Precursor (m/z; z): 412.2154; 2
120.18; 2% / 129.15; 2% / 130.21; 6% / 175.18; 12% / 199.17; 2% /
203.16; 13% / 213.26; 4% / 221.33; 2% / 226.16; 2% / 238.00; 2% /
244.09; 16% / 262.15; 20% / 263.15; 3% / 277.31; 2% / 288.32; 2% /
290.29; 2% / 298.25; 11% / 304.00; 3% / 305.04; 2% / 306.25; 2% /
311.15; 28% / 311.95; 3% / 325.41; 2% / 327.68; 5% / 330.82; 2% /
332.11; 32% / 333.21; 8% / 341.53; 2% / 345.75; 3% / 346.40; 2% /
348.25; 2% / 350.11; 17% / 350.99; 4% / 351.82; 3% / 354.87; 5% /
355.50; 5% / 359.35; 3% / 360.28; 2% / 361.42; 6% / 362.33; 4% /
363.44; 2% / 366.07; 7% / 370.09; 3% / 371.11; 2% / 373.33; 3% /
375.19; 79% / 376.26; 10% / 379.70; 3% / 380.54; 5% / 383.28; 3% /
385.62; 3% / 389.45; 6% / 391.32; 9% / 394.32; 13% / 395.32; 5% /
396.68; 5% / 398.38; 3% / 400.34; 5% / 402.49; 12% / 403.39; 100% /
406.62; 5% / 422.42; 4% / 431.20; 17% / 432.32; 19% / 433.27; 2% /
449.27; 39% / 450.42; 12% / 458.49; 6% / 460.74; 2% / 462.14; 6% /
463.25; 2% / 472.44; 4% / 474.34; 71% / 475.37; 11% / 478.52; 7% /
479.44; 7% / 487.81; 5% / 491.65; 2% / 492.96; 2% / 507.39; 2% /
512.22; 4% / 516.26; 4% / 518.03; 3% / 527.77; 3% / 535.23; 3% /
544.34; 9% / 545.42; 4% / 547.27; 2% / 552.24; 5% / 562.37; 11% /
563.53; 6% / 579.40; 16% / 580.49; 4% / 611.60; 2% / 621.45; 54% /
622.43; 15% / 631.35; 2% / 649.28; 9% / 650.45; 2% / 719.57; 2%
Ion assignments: 175.18 (y1 +R), 262.15 (y2 +S), 375.19 (y3 +L), 474.34 (y4 +V), 621.45 (y5 +F), 311.15 (y5(2+)), 203.16 (b2 +DS), 350.11 (b3 +F), 449.27 (b4 +V), 562.37 (b5 +L), 649.28 (b6 +S), 244.09 (y2-H2O), 332.11 (b3-H2O), 431.20 (b4-H2O), 544.34 (b5-H2O), 631.35 (b6-H2O), 403.39 (p-H2O(2+)), 120.18 (imm F), 350.99 (b3 13C), 376.26 (y3 13C), 450.42 (b4 13C), 475.37 (y4 13C), 545.42 (b5-H2O 13C), 622.43 (y5 13C), 650.45 (b6 13C)
Candidates:
- DSFVLSR (99%)
Precursor error: -8.9 ppm
Share of listed intensity explained: 65%
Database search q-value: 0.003
Protein: PR domain zinc finger protein 15 (PRDM15, P57071)
Position in protein: 36-42
Taxon: Homo sapiens
Observed mass: 822.416 Da

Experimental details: Sample species: Homo sapiens. Digested with trypsin. MS instrument: LTQ Orbitrap Velos | fragmentation: CID. Expect fragment mass errors of up to 0.5 m/z.